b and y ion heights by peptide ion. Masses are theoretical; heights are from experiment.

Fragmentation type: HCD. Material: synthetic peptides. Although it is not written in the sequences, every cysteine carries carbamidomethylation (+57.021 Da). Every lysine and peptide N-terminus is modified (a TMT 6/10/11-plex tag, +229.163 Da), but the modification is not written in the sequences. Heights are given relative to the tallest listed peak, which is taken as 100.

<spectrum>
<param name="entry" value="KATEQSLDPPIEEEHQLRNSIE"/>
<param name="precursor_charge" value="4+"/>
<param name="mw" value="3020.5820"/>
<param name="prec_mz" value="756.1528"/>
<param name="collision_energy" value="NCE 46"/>
<peaks>
<pt mz="148.060" rel="4" ann="y1"/>
<pt mz="261.145" rel="2" ann="y2"/>
<pt mz="294.218" rel="4" ann="b1^2"/>
<pt mz="329.736" rel="5" ann="b2^2"/>
<pt mz="380.260" rel="12" ann="b3^2"/>
<pt mz="444.781" rel="35" ann="b4^2"/>
<pt mz="498.765" rel="1" ann="y8^2"/>
<pt mz="508.811" rel="42" ann="b5^2"/>
<pt mz="552.327" rel="50" ann="b6^2"/>
<pt mz="587.428" rel="8" ann="b1"/>
<pt mz="608.869" rel="9" ann="b7^2"/>
<pt mz="618.321" rel="6" ann="y5"/>
<pt mz="658.465" rel="2" ann="b2"/>
<pt mz="666.382" rel="100" ann="b8^2"/>
<pt mz="714.909" rel="4" ann="b9^2"/>
<pt mz="731.405" rel="10" ann="y6"/>
<pt mz="759.513" rel="2" ann="b3"/>
<pt mz="859.463" rel="10" ann="y7"/>
<pt mz="888.555" rel="5" ann="b4"/>
<pt mz="996.522" rel="7" ann="y8"/>
<pt mz="1016.614" rel="3" ann="b5"/>
<pt mz="1103.646" rel="3" ann="b6"/>
<pt mz="1125.565" rel="4" ann="y9"/>
<pt mz="1254.607" rel="3" ann="y10"/>
<pt mz="1331.757" rel="5" ann="b8"/>
<pt mz="1383.650" rel="4" ann="y11"/>
<pt mz="1496.734" rel="1" ann="y12"/>
<pt mz="1690.839" rel="1" ann="y14"/>
</peaks>
</spectrum>

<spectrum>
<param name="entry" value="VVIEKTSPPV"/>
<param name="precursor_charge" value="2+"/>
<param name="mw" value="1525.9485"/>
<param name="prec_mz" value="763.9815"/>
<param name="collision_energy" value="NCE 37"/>
<peaks>
<pt mz="215.139" rel="45" ann="y2"/>
<pt mz="312.192" rel="100" ann="y3"/>
<pt mz="329.239" rel="50" ann="b1"/>
<pt mz="399.224" rel="3" ann="y4"/>
<pt mz="428.307" rel="39" ann="b2"/>
<pt mz="514.349" rel="21" ann="b5^2"/>
<pt mz="541.391" rel="20" ann="b3"/>
<pt mz="564.873" rel="35" ann="b6^2"/>
<pt mz="608.389" rel="92" ann="b7^2"/>
<pt mz="656.916" rel="6" ann="b8^2"/>
<pt mz="670.434" rel="24" ann="b4"/>
<pt mz="705.442" rel="2" ann="b9^2"/>
<pt mz="857.529" rel="9" ann="y6"/>
<pt mz="986.572" rel="9" ann="y7"/>
<pt mz="1027.692" rel="7" ann="b5"/>
<pt mz="1099.656" rel="8" ann="y8"/>
<pt mz="1128.739" rel="9" ann="b6"/>
<pt mz="1198.724" rel="10" ann="y9"/>
<pt mz="1215.771" rel="15" ann="b7"/>
</peaks>
</spectrum>

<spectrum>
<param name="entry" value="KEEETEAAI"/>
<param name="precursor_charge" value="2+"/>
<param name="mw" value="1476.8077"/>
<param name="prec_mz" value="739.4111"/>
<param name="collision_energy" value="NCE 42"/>
<peaks>
<pt mz="132.102" rel="12" ann="y1"/>
<pt mz="203.139" rel="10" ann="y2"/>
<pt mz="487.782" rel="45" ann="b4^2"/>
<pt mz="538.305" rel="43" ann="b5^2"/>
<pt mz="587.428" rel="6" ann="b1"/>
<pt mz="602.827" rel="100" ann="b6^2"/>
<pt mz="638.345" rel="29" ann="b7^2"/>
<pt mz="673.864" rel="5" ann="b8^2"/>
<pt mz="716.471" rel="4" ann="b2"/>
<pt mz="845.513" rel="5" ann="b3"/>
<pt mz="974.556" rel="5" ann="b4"/>
<pt mz="1075.604" rel="3" ann="b5"/>
<pt mz="1204.646" rel="5" ann="b6"/>
<pt mz="1275.683" rel="2" ann="b7"/>
</peaks>
</spectrum>

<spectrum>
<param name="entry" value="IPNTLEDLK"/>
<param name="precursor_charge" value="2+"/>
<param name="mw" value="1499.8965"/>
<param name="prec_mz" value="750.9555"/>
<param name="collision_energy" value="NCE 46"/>
<peaks>
<pt mz="343.254" rel="88" ann="b1"/>
<pt mz="376.276" rel="82" ann="y1"/>
<pt mz="440.307" rel="3" ann="b2"/>
<pt mz="489.360" rel="100" ann="y2"/>
<pt mz="554.350" rel="8" ann="b3"/>
<pt mz="604.387" rel="28" ann="y3"/>
<pt mz="655.398" rel="7" ann="b4"/>
<pt mz="733.429" rel="18" ann="y4"/>
<pt mz="768.482" rel="1" ann="b5"/>
<pt mz="846.513" rel="9" ann="y5"/>
<pt mz="947.561" rel="4" ann="y6"/>
<pt mz="1012.551" rel="2" ann="b7"/>
<pt mz="1061.604" rel="2" ann="y7"/>
<pt mz="1158.657" rel="5" ann="y8"/>
</peaks>
</spectrum>

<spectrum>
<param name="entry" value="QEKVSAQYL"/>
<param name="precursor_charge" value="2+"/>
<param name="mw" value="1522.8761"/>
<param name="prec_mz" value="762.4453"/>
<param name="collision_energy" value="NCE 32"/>
<peaks>
<pt mz="132.102" rel="2" ann="y1"/>
<pt mz="295.165" rel="6" ann="y2"/>
<pt mz="358.229" rel="8" ann="b1"/>
<pt mz="423.224" rel="1" ann="y3"/>
<pt mz="472.302" rel="13" ann="b4^2"/>
<pt mz="487.271" rel="7" ann="b2"/>
<pt mz="515.818" rel="19" ann="b5^2"/>
<pt mz="551.337" rel="25" ann="b6^2"/>
<pt mz="615.366" rel="100" ann="b7^2"/>
<pt mz="696.898" rel="47" ann="b8^2"/>
<pt mz="844.529" rel="3" ann="b3"/>
<pt mz="943.598" rel="4" ann="b4"/>
<pt mz="1030.630" rel="2" ann="b5"/>
<pt mz="1037.619" rel="3" ann="y7"/>
<pt mz="1101.667" rel="4" ann="b6"/>
<pt mz="1166.662" rel="3" ann="y8"/>
<pt mz="1229.725" rel="3" ann="b7"/>
</peaks>
</spectrum>

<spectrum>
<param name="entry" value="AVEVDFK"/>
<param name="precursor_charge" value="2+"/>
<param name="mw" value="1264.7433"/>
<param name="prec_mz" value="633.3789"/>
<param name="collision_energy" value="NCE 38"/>
<peaks>
<pt mz="301.207" rel="69" ann="b1"/>
<pt mz="369.223" rel="3" ann="y4^2"/>
<pt mz="376.276" rel="30" ann="y1"/>
<pt mz="400.276" rel="38" ann="b2"/>
<pt mz="523.344" rel="100" ann="y2"/>
<pt mz="529.318" rel="54" ann="b3"/>
<pt mz="628.387" rel="19" ann="b4"/>
<pt mz="638.371" rel="25" ann="y3"/>
<pt mz="737.440" rel="16" ann="y4"/>
<pt mz="743.414" rel="61" ann="b5"/>
<pt mz="866.482" rel="16" ann="y5"/>
<pt mz="890.482" rel="6" ann="b6"/>
<pt mz="965.551" rel="13" ann="y6"/>
</peaks>
</spectrum>

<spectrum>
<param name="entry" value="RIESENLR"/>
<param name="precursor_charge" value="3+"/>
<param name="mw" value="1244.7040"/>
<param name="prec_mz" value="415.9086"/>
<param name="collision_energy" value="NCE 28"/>
<peaks>
<pt mz="175.119" rel="70" ann="y1"/>
<pt mz="193.639" rel="10" ann="b1^2"/>
<pt mz="288.203" rel="19" ann="y2"/>
<pt mz="309.664" rel="5" ann="y5^2"/>
<pt mz="314.703" rel="38" ann="b3^2"/>
<pt mz="402.246" rel="43" ann="y3"/>
<pt mz="422.740" rel="42" ann="b5^2"/>
<pt mz="479.761" rel="100" ann="b6^2"/>
<pt mz="531.289" rel="47" ann="y4"/>
<pt mz="536.303" rel="50" ann="b7^2"/>
<pt mz="618.321" rel="40" ann="y5"/>
<pt mz="747.363" rel="8" ann="y6"/>
<pt mz="958.516" rel="5" ann="b6"/>
</peaks>
</spectrum>

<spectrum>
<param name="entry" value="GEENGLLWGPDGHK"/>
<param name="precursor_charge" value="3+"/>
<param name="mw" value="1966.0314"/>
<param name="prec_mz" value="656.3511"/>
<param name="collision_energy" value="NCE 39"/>
<peaks>
<pt mz="257.171" rel="20" ann="y2^2"/>
<pt mz="285.682" rel="24" ann="y3^2"/>
<pt mz="287.192" rel="4" ann="b1"/>
<pt mz="343.195" rel="13" ann="y4^2"/>
<pt mz="376.276" rel="72" ann="y1"/>
<pt mz="391.722" rel="34" ann="y5^2"/>
<pt mz="416.234" rel="12" ann="b2"/>
<pt mz="420.232" rel="47" ann="y6^2"/>
<pt mz="513.335" rel="22" ann="y2"/>
<pt mz="545.277" rel="11" ann="b3"/>
<pt mz="570.356" rel="53" ann="y3"/>
<pt mz="659.320" rel="14" ann="b4"/>
<pt mz="685.383" rel="19" ann="y4"/>
<pt mz="716.341" rel="100" ann="b5"/>
<pt mz="782.436" rel="27" ann="y5"/>
<pt mz="829.425" rel="96" ann="b6"/>
<pt mz="839.457" rel="44" ann="y6"/>
<pt mz="942.509" rel="52" ann="b7"/>
<pt mz="1025.537" rel="10" ann="y7"/>
<pt mz="1128.589" rel="4" ann="b8"/>
<pt mz="1138.621" rel="2" ann="y8"/>
<pt mz="1185.610" rel="4" ann="b9"/>
</peaks>
</spectrum>

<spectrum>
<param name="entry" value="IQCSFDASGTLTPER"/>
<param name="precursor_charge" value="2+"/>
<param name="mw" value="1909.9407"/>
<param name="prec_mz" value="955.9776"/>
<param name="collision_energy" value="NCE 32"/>
<peaks>
<pt mz="175.119" rel="37" ann="y1"/>
<pt mz="304.162" rel="1" ann="y2"/>
<pt mz="343.254" rel="62" ann="b1"/>
<pt mz="401.214" rel="29" ann="y3"/>
<pt mz="471.313" rel="38" ann="b2"/>
<pt mz="502.262" rel="12" ann="y4"/>
<pt mz="615.346" rel="6" ann="y5"/>
<pt mz="631.344" rel="14" ann="b3"/>
<pt mz="716.394" rel="3" ann="y6"/>
<pt mz="718.376" rel="14" ann="b4"/>
<pt mz="773.415" rel="7" ann="y7"/>
<pt mz="860.447" rel="11" ann="y8"/>
<pt mz="865.444" rel="10" ann="b5"/>
<pt mz="931.484" rel="100" ann="y9"/>
<pt mz="980.471" rel="82" ann="b6"/>
<pt mz="1046.511" rel="12" ann="y10"/>
<pt mz="1051.508" rel="15" ann="b7"/>
<pt mz="1138.540" rel="10" ann="b8"/>
<pt mz="1193.580" rel="11" ann="y11"/>
<pt mz="1195.562" rel="6" ann="b9"/>
<pt mz="1280.612" rel="18" ann="y12"/>
<pt mz="1296.609" rel="13" ann="b10"/>
<pt mz="1409.693" rel="10" ann="b11"/>
<pt mz="1440.642" rel="24" ann="y13"/>
<pt mz="1510.741" rel="21" ann="b12"/>
<pt mz="1568.701" rel="39" ann="y14"/>
<pt mz="1736.836" rel="10" ann="b14"/>
</peaks>
</spectrum>

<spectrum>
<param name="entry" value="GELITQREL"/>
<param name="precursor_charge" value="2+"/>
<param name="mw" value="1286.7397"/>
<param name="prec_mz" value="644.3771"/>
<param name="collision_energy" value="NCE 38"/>
<peaks>
<pt mz="132.102" rel="14" ann="y1"/>
<pt mz="287.192" rel="13" ann="b1"/>
<pt mz="416.234" rel="55" ann="b2"/>
<pt mz="417.246" rel="21" ann="y3"/>
<pt mz="514.309" rel="54" ann="b7^2"/>
<pt mz="529.318" rel="93" ann="b3"/>
<pt mz="545.304" rel="8" ann="y4"/>
<pt mz="578.830" rel="22" ann="b8^2"/>
<pt mz="642.402" rel="100" ann="b4"/>
<pt mz="646.352" rel="22" ann="y5"/>
<pt mz="743.450" rel="33" ann="b5"/>
<pt mz="759.436" rel="20" ann="y6"/>
<pt mz="871.509" rel="21" ann="b6"/>
<pt mz="872.520" rel="33" ann="y7"/>
<pt mz="1001.563" rel="7" ann="y8"/>
</peaks>
</spectrum>

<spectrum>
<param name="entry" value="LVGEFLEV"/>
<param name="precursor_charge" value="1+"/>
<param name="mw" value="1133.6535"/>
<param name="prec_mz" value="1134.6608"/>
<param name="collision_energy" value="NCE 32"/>
<peaks>
<pt mz="343.254" rel="81" ann="b1"/>
<pt mz="360.213" rel="1" ann="y3"/>
<pt mz="442.323" rel="67" ann="b2"/>
<pt mz="499.344" rel="21" ann="b3"/>
<pt mz="628.387" rel="100" ann="b4"/>
<pt mz="775.455" rel="78" ann="b5"/>
<pt mz="792.414" rel="1" ann="y7"/>
<pt mz="888.539" rel="59" ann="b6"/>
<pt mz="1017.582" rel="50" ann="b7"/>
</peaks>
</spectrum>

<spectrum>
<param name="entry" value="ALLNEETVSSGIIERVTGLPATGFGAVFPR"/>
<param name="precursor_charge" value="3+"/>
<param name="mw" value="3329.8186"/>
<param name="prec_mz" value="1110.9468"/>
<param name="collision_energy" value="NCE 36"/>
<peaks>
<pt mz="175.119" rel="17" ann="y1"/>
<pt mz="272.172" rel="21" ann="y2"/>
<pt mz="301.207" rel="79" ann="b1"/>
<pt mz="414.291" rel="83" ann="b2"/>
<pt mz="419.240" rel="12" ann="y3"/>
<pt mz="527.375" rel="55" ann="b3"/>
<pt mz="641.418" rel="24" ann="b4"/>
<pt mz="770.461" rel="33" ann="b5"/>
<pt mz="823.462" rel="50" ann="y16^2"/>
<pt mz="899.504" rel="26" ann="b6"/>
<pt mz="921.512" rel="19" ann="b15^2"/>
<pt mz="951.505" rel="19" ann="y9"/>
<pt mz="1000.551" rel="17" ann="b7"/>
<pt mz="1022.542" rel="14" ann="y10"/>
<pt mz="1029.578" rel="10" ann="y20^2"/>
<pt mz="1050.081" rel="14" ann="b18^2"/>
<pt mz="1073.094" rel="14" ann="y21^2"/>
<pt mz="1099.620" rel="29" ann="b8"/>
<pt mz="1106.623" rel="74" ann="b19^2"/>
<pt mz="1116.610" rel="38" ann="y22^2"/>
<pt mz="1119.595" rel="95" ann="y11"/>
<pt mz="1166.145" rel="19" ann="y23^2"/>
<pt mz="1186.652" rel="17" ann="b9"/>
<pt mz="1190.668" rel="12" ann="b21^2"/>
<pt mz="1216.668" rel="50" ann="y24^2"/>
<pt mz="1232.679" rel="14" ann="y12"/>
<pt mz="1281.190" rel="50" ann="y25^2"/>
<pt mz="1289.700" rel="24" ann="y13"/>
<pt mz="1330.705" rel="19" ann="b11"/>
<pt mz="1345.711" rel="38" ann="y26^2"/>
<pt mz="1390.748" rel="38" ann="y14"/>
<pt mz="1402.733" rel="100" ann="y27^2"/>
<pt mz="1407.266" rel="19" ann="b26^2"/>
<pt mz="1443.789" rel="17" ann="b12"/>
<pt mz="1456.800" rel="17" ann="b27^2"/>
<pt mz="1459.275" rel="60" ann="y28^2"/>
<pt mz="1489.816" rel="24" ann="y15"/>
<pt mz="1515.817" rel="40" ann="y29^2"/>
<pt mz="1578.861" rel="19" ann="b29^2"/>
</peaks>
</spectrum>